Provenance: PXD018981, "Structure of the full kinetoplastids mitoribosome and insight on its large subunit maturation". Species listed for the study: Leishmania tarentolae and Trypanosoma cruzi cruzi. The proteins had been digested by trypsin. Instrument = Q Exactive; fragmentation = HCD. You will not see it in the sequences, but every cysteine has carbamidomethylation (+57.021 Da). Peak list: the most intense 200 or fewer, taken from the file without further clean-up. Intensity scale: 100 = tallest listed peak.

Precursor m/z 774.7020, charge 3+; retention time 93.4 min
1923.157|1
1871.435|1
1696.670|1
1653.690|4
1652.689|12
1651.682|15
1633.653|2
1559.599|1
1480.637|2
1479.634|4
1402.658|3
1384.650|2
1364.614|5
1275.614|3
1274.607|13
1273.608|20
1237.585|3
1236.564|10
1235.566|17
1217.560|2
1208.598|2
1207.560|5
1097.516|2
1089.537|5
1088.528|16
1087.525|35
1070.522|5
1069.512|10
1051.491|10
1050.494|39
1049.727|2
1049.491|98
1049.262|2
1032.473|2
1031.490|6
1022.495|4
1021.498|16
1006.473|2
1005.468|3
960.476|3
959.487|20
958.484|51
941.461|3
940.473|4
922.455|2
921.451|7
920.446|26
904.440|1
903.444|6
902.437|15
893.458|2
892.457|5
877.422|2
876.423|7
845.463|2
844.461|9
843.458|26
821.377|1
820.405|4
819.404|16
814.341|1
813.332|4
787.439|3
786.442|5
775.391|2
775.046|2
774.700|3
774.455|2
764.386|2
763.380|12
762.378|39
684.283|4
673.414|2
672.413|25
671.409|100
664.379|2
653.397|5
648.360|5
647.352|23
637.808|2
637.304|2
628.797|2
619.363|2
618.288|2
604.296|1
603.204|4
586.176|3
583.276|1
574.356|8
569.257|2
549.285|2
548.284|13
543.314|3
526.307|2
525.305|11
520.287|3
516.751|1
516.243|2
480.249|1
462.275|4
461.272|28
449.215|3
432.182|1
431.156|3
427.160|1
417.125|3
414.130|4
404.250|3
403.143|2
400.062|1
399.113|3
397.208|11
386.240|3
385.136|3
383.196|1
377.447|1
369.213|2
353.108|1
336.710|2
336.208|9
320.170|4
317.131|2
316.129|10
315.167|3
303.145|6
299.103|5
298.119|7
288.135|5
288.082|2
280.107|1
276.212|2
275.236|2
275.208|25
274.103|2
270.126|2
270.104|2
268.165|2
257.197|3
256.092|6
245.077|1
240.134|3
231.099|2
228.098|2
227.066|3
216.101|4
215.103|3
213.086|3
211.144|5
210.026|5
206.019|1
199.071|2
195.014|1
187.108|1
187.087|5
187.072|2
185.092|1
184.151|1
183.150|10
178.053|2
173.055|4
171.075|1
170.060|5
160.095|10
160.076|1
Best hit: YREVVDGTEWEDGDPLGEKK
Est. probability: 0.98
Chemical formula: C101H152N26O37
Matched intensity: 87%
Bonds covered: 17 of 19
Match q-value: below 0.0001
Protein: Mitochondrial small ribosomal subunit Rsm22 (LtaPh_2403200, A0A640KIN5)
Residues: 410-429
Peak annotations: int(DG) 173.055, int(PL-CO) 183.150, int(PL-CO) isotope 184.151, int(DP-CO) 185.092, int(GE) 187.072, int(VD-CO) 187.108, int(PL) 211.144, int(DP) 213.086, int(VD) 215.103, int(ED-H2O) 227.066, int(TE) 231.099, int(ED) 245.077, int(DGT-H2O) 256.092, y2-H2O 257.197, int(PLG) 268.165, int(DGT) 274.103, y2 275.208, y2 isotope 276.212, int(DGD) 288.082, int(EW-CO) 288.135, int(EW-H2O) 298.119, b2-NH3 303.145, int(GEK) 315.167, int(EW) 316.129, int(EW) isotope 317.131, b2 320.170, y6++ 336.208, y6++ isotope 336.710, int(GDPL) 383.196, int(DGDP) 385.136, y3-H2O 386.240, int(PLGE) 397.208, int(DGTE) 403.143, y3 404.250, int(EDGD) 417.125, int(WED) 431.156, b3 449.215, y4 461.272, y4 isotope 462.275, b9-H2O++ 516.243, a4 520.287, int(PLGEK) 525.305, int(PLGEK) isotope 526.307, b4 548.284, b4 isotope 549.285, y5 574.356, b10++ 618.288, y11-NH3++ 628.797, y11++ 637.304, y11++ isotope 637.808, b5 647.352, b5 isotope 648.360, y6-H2O 653.397, y6 671.409, y6 isotope 672.413, y6 2nd isotope 673.414, b6 762.378, b6 isotope 763.380, b6 2nd isotope 764.386, prec+++ 774.700, y7 786.442, y7 isotope 787.439, b7 819.404, b7 isotope 820.405, y8 843.458, y8 isotope 844.461, y8 2nd isotope 845.463, a8 892.457, a8 isotope 893.458, b8-H2O 902.437, b8-H2O isotope 903.444, b8-H2O 2nd isotope 904.440, b8 920.446, b8 isotope 921.451, b8 2nd isotope 922.455, y9-H2O 940.473, y9-NH3 941.461, y9 958.484, y9 isotope 959.487, a9 1021.498, a9 isotope 1022.495, b9-NH3 1032.473, b9 1049.491, b9 isotope 1050.494, b9 2nd isotope 1051.491, y10-H2O 1069.512, y10-H2O isotope 1070.522, y10 1087.525, y10 isotope 1088.528, y10 2nd isotope 1089.537, b10-H2O 1217.560, b10 1235.566, b10 isotope 1236.564, y11 1273.608, y11 isotope 1274.607, y11 2nd isotope 1275.614, b11 1364.614, y12-H2O 1384.650, y12 1402.658, b12 1479.634, b12 isotope 1480.637, b14 1651.682, b14 isotope 1652.689, b14 2nd isotope 1653.690